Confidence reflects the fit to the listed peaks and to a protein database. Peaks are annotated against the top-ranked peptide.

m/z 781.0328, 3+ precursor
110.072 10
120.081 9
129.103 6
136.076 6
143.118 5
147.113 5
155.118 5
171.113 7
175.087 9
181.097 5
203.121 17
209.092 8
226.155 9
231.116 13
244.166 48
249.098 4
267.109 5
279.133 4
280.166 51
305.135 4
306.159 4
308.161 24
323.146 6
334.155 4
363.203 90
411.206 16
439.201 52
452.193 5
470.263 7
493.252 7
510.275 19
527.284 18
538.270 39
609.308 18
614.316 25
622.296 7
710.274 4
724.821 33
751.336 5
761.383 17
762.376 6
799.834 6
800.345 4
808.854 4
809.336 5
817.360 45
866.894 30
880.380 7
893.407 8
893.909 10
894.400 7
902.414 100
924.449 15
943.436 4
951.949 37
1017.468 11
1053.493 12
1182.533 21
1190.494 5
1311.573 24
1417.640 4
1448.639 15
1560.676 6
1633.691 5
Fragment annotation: y1 +K at 147.113 | y2 +P at 244.166 | y4 +PE at 470.263 | y5 +G at 527.284 | y6 +S at 614.316 | y7 +F at 761.383 | y8 +Y at 924.449 | y9 +E at 1053.493 | y10 +E at 1182.533 | y11 +E at 1311.573 | y12 +H at 1448.639 | y12 2+ at 724.821 | y14 2+ +GQ at 817.360 | y15 2+ +V at 866.894 | y16 2+ +A at 902.414 | y17 2+ +V at 951.949 | y18 2+ +M at 1017.468 | b2 +[Gln->pyro-Glu]-QP at 209.092 | b3 +V at 308.161 | b4 +M at 439.201 | b5 +V at 538.270 | b6 +A at 609.308 | b13 at 1417.640 | y1-H2O at 129.103 | y2-H2O at 226.155 | y14-NH3 2+ at 808.854 | y16-H2O 2+ at 893.407 | y16-NH3 2+ at 893.909 | y17-NH3 2+ at 943.436 | a2 at 181.097 | a3 at 280.166 | a4 at 411.206 | a5 at 510.275 | internal VA-CO at 143.118 | internal VA at 171.113 | internal VM-CO at 203.121 | internal VM at 231.116 | internal HE-H2O at 249.098 | internal HE at 267.109 | internal GQH at 323.146 | internal GQHE at 452.193 | imm(H) at 110.072 | imm(F) at 120.081 | imm(Y) at 136.076
Peptide: [Gln->pyro-Glu]-QPVMVAVGQHEEEYFSGPEPK
How sure: high, 99%
Molecular formula: C105H153N25O34S
Calculated monoisotopic mass: 2340.0732 Da
Precursor error: +1.4 ppm
Matched intensity: 81%
Bond coverage: 17 of 20
Taxon: Homo sapiens
Residues the ladder does not order: Q1-P2, G8-Q9, P18-E19

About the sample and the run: The sample was obtained from Homo sapiens. For digestion, trypsin was used. These are HCD spectra.